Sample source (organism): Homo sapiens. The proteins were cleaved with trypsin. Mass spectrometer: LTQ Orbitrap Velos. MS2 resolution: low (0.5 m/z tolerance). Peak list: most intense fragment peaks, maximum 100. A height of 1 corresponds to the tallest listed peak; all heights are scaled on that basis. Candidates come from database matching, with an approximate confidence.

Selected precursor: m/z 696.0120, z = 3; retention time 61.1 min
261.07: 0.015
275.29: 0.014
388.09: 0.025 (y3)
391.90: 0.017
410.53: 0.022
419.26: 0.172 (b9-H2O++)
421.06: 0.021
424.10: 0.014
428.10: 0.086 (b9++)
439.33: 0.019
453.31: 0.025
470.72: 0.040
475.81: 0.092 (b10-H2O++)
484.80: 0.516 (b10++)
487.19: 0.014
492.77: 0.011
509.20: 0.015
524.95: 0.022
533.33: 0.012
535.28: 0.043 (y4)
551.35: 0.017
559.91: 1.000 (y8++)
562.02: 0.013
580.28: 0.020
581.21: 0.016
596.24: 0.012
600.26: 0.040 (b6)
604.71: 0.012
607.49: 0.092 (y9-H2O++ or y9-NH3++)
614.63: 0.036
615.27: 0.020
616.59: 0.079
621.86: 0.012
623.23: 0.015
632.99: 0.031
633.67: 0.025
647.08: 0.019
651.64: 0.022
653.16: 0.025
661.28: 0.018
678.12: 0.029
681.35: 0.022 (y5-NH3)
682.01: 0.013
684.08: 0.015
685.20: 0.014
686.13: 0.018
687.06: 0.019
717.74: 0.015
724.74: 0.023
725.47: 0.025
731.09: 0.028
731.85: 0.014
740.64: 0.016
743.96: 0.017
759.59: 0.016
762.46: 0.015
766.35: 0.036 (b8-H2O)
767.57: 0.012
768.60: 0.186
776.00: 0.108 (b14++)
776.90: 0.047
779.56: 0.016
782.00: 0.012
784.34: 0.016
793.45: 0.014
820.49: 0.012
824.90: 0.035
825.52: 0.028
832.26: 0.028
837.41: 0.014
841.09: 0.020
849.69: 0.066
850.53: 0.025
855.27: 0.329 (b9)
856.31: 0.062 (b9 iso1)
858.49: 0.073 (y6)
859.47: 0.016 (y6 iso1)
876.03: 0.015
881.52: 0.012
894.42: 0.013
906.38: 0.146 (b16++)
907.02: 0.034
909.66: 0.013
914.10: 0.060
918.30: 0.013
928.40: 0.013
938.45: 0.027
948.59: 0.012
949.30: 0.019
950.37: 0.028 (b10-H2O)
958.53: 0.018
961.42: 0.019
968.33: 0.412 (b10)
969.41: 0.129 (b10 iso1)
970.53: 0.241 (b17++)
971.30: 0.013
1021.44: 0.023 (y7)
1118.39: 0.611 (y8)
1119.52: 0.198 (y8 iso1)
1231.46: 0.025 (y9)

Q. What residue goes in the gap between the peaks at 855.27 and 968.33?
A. The distance between the peaks is 113.06, which fits the residue mass of leucine or isoleucine (L/I), 113.08.

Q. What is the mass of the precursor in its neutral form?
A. That works out to 2085.014 Da: (m/z − 1.00728) × 3.

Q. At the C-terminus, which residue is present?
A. Lysine, i.e. K.

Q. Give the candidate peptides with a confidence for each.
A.
1) RADGEAPSALPYC(cam)YFLQK (confidence 99%)

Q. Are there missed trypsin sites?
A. Yes; the enzyme missed 1, after R1.

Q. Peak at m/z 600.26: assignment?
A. The annotation at m/z 600.26 is b6, which stands for the first 6 residues (RADGEA), charge 1+.